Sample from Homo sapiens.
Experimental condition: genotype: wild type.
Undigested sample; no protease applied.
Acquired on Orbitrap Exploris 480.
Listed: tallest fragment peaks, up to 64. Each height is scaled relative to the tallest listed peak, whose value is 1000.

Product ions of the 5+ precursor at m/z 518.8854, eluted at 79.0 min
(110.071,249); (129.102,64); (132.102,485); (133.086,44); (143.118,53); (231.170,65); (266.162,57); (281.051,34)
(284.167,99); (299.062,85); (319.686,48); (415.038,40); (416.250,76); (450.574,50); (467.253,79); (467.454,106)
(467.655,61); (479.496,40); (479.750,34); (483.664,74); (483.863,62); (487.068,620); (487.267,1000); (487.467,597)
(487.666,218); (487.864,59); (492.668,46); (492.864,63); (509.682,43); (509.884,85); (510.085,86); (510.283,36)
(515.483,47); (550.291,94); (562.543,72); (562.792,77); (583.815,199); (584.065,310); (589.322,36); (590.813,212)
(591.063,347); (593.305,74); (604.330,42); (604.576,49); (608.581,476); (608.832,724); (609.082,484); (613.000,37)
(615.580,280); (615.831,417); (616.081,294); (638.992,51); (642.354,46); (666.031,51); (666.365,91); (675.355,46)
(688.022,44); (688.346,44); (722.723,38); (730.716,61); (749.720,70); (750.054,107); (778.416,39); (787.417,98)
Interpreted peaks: b10-H2O++ = 608.832 | y1 = 132.102 | imm(H) = 110.071 | b19+++ isotope = 750.054 | b20+++ = 787.417 | b14+++ = 550.291 | b6 = 666.365 | b15+++ = 593.305 | b19+++ = 749.720 | y2 = 231.170 | b18+++ = 730.716 | b2 = 266.162 | b16+++ = 638.992 | y17+++ = 666.031 | b11+++ = 450.574 | prec-NH3^5 = 515.483 | b11++ = 675.355 | y16+++ = 642.354 | b17+++ = 688.022
Shortlist:
1. HKSEIAHRFKDLGEEHFKGLVL, 99%
Modified residues: none
Formula: C118H184N34O32
Calculated monoisotopic mass: 2589.3816 Da
Intensity explained: 26%
Bond coverage: 12 of 21
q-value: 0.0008
Protein: Albumin (ALB, P02769)
Location: 27-48